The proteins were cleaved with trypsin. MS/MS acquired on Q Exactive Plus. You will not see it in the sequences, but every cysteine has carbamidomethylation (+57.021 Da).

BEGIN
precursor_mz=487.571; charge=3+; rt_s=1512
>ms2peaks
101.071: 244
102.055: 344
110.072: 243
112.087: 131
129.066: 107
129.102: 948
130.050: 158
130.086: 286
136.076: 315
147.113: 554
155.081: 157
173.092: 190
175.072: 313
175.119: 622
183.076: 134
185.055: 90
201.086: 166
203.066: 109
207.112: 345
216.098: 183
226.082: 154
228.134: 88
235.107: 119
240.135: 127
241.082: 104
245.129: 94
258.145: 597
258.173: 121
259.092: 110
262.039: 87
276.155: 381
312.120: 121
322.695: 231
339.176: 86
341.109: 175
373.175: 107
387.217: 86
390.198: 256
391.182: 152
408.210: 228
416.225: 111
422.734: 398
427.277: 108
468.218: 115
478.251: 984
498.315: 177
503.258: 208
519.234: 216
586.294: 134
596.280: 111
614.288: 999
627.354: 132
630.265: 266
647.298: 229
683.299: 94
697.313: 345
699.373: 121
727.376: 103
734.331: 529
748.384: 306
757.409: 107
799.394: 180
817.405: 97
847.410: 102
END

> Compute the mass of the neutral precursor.
The expression (m/z − 1.00728) × 3 evaluates to 1459.691 Da.

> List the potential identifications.
ERAEQLSQENEK, firm

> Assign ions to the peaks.
immonium Q (101.071), a1 (102.055), immonium R-NH3 (112.087), y1-H2O (129.102), y1-NH3 (130.086), y1 (147.113), b4-NH3^2 (235.107), y2-H2O (258.145), y2 (276.155), b3-H2O (339.176), y3-NH3 (373.175), y3 (390.198), b4-H2O (468.218), a5 (586.294), b5-H2O (596.280), b5 (614.288), y5 (647.298), a6 (699.373), b6 (727.376), y6 (734.331), y7 (847.410)

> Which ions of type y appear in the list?
y1, y2, y3, y5, y6 and y7.

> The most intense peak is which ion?
m/z 614.288 = b5; the first 5 residues (ERAEQ), charge 1+.

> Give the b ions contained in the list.
b5 and b6.

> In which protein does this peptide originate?
Cytospin-B (Specc1, Q5SXY1), residues 430 to 441.